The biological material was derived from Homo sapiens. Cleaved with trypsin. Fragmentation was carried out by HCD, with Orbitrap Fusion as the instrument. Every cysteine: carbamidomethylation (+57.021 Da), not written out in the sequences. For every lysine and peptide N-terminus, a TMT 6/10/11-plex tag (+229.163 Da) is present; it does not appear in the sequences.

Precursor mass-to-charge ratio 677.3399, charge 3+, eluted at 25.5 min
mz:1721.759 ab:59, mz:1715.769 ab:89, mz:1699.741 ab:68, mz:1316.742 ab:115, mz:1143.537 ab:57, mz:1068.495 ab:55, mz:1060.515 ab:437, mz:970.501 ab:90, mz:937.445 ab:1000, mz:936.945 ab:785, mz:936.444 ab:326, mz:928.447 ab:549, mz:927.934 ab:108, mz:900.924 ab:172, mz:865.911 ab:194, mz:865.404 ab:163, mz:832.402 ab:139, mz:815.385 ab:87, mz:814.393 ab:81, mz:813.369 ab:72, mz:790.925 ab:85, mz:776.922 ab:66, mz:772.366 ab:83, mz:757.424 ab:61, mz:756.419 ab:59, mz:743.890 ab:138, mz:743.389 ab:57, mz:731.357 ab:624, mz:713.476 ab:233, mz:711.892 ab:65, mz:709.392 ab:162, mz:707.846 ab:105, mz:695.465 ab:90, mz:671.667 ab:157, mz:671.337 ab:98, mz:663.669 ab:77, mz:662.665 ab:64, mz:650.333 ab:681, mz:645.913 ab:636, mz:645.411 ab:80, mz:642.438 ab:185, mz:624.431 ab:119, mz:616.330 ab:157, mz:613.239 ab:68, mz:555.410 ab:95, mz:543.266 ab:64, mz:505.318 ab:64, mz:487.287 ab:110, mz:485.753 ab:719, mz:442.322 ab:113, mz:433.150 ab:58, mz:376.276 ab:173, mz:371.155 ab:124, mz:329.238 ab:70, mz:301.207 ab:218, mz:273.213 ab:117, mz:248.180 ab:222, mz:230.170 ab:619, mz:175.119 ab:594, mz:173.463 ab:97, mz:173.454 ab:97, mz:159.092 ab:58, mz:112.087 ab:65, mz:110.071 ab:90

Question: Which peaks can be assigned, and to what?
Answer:
- y1 +R, 175.119
- y4 +YCD, 613.239
- y5 +K, 970.501
- y5 2+, 485.753
- y6 2+ +D, 543.266
- y8 2+ +TL, 650.333
- y9 2+ +D, 707.846
- y10 2+ +E, 772.366
- y11 2+ +W, 865.404
- b1 +A, 301.207
- b2 +W, 487.287
- b3 +E, 616.330
- b4 +D, 731.357
- b5 +T, 832.402
- b7 +LD, 1060.515
- b8 2+ +K, 709.392
- b9 2+ +Y, 790.925
- b11 2+ +CD, 928.447
- y3-NH3, 433.150
- y6-NH3, 1068.495
- b5-H2O, 814.393
- a1, 273.213
- precursor-H2O 3+, 671.337
- precursor-NH3 3+, 671.667
- immonium R-NH3, 112.087
- immonium W, 159.092
- cleaved tag, 230.170
- y11 2+ M+1, 865.911

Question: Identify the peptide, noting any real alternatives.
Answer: AWEDTLDKYCDR (confident, 99%)

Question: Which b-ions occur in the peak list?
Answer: b1, b2, b3, b4, b5, b7, b8, b9 and b11.

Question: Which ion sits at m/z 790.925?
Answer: The annotation at m/z 790.925 is b9 2+, which stands for the first 9 residues (AWEDTLDKY), charge 2+.

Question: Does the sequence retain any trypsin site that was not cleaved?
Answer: The count is 1, after K8.

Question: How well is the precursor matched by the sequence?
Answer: Compared with the calculated m/z (677.3400), the error amounts to -0.1 ppm.